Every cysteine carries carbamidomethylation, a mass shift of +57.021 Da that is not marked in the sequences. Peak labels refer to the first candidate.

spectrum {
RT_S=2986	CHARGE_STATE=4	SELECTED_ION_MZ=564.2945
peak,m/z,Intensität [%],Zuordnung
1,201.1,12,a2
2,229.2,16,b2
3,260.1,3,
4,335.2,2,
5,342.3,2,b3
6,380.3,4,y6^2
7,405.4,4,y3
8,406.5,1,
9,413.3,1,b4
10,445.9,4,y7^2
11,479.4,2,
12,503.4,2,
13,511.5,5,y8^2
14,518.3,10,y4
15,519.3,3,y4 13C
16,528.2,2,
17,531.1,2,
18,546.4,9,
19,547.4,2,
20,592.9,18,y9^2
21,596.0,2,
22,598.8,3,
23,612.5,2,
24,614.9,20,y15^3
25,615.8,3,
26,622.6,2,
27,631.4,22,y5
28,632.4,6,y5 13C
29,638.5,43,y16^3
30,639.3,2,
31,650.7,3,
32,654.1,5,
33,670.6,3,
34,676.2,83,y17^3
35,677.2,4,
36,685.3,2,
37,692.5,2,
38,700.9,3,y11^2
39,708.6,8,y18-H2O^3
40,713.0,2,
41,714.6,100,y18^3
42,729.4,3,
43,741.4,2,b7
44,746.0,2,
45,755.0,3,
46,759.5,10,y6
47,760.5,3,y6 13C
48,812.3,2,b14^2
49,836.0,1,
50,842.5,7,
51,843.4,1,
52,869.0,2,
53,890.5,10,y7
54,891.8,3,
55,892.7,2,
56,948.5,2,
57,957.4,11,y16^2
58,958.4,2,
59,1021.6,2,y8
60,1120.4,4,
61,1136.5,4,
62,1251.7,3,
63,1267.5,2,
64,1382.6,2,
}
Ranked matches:
  LDLAGRDLTDYMMKILTER - confident, 99%
Modified residues: none | Chemical formula: C97H164N26O31S2 | Calculated monoisotopic mass: 2253.1497 Da | Mass error: -0.4 ppm | Matched intensity: 80% | Bond coverage: 13 of 18 | Protein match: Actin (act-5, O45815) | Protein positions: 178-196 | Species: Caenorhabditis elegans

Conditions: Source species: Caenorhabditis elegans. Conditions of this sample: strain: N2; genotype: wild type; material: whole worms; time: young adult; extract: amyloid enrichment (water-recovered, NaCl-precipitated insoluble fraction). Digestion protease: trypsin. These are HCD spectra acquired on Orbitrap Fusion Lumos. Fragment m/z values are accurate only to about 0.5.